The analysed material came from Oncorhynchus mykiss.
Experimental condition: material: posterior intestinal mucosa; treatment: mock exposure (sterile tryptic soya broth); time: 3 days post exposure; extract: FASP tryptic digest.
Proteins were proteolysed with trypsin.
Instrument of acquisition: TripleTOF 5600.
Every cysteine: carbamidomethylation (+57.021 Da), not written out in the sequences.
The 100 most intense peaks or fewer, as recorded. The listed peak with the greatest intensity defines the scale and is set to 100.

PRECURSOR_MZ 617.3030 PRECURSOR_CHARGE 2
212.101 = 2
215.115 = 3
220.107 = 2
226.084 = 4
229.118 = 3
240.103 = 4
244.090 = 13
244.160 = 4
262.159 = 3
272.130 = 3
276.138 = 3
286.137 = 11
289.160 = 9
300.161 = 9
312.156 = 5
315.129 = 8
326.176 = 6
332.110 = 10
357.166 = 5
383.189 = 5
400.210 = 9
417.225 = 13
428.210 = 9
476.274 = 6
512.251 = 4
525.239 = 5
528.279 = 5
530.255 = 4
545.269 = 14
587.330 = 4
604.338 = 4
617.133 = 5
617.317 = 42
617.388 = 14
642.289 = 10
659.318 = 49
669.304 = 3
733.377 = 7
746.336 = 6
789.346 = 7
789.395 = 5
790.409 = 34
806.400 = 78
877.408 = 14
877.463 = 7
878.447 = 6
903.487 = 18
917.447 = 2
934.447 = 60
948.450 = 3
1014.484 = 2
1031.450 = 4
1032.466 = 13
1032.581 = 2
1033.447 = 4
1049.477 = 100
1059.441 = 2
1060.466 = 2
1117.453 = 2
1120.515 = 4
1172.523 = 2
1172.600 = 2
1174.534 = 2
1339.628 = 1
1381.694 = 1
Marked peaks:
y2 289.16
y3 417.23
y4 545.27
y5 659.32
y6 806.40
y7 877.41
y8 934.45
y9 1049.48
y9++ 525.24
b3 300.16
b5 428.21
y2-NH3 272.13
y5-NH3 642.29
y6-NH3 789.35
y9-H2O 1031.45
y9-NH3 1032.47
internal-LD 229.12
internal-DGA 244.09
internal-LDG 286.14
Likeliest peptide: ALDGAFNQQNR
Estimated confidence: 0.99
Modified residues: none
Chemical formula: C51H80N18O18
Precursor mass error: +1.3 ppm
Matched intensity: 61%
Cleavages seen: 8 of 10
Measured neutral mass: 1232.591 Da
Stretches of unproven order: A1-L2, N10-R11